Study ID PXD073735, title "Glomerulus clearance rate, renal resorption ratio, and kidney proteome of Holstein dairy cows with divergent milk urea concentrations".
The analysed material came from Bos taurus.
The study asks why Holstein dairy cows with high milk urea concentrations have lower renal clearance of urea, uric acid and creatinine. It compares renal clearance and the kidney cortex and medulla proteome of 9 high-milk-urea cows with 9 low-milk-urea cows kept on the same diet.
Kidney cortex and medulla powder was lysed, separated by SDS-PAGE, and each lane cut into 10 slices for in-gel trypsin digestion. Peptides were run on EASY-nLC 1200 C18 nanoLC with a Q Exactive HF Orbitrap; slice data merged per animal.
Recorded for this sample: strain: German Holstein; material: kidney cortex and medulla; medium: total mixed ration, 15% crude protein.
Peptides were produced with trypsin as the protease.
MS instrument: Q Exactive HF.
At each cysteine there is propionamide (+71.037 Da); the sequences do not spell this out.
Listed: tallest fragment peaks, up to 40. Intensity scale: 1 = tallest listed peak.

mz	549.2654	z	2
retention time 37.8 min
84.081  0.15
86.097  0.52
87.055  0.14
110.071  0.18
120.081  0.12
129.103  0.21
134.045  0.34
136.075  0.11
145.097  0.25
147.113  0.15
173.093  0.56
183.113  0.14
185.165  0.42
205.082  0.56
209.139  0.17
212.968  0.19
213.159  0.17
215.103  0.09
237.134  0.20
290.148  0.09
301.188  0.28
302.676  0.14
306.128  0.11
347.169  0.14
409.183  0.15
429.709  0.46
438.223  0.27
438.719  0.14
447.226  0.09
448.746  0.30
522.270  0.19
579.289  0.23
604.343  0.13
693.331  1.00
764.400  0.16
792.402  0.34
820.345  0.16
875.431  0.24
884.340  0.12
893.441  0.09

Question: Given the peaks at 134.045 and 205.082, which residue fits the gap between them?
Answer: Between the peaks lies a gap of 71.037, matching alanine (A), for which the residue mass is 71.037.

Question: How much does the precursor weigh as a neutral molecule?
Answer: 1096.516 Da, which is the difference m/z − 1.00728 multiplied by 2.

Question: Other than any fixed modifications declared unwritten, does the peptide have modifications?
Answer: No, none.

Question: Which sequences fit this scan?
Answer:
#1 HVGDLGNVTAD | very high

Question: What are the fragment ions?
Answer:
| m/z | ion |
|---|---|
| 86.097 | Imm-L/I |
| 87.055 | Imm-N |
| 110.071 | Imm-H |
| 134.045 | y1 |
| 145.097 | internal TA-CO |
| 173.093 | internal TA |
| 205.082 | y2 |
| 209.139 | a2 |
| 237.134 | b2 |
| 290.148 | b6^2 |
| 306.128 | y3 |
| 347.169 | b7^2 |
| 409.183 | b4 |
| 438.223 | b9-H2O^2 |
| 447.226 | b9^2 |
| 522.270 | b5 |
| 579.289 | b6 |
| 693.331 | b7 |
| 764.400 | a8 |
| 792.402 | b8 |
| 875.431 | b9-H2O |
| 893.441 | b9 |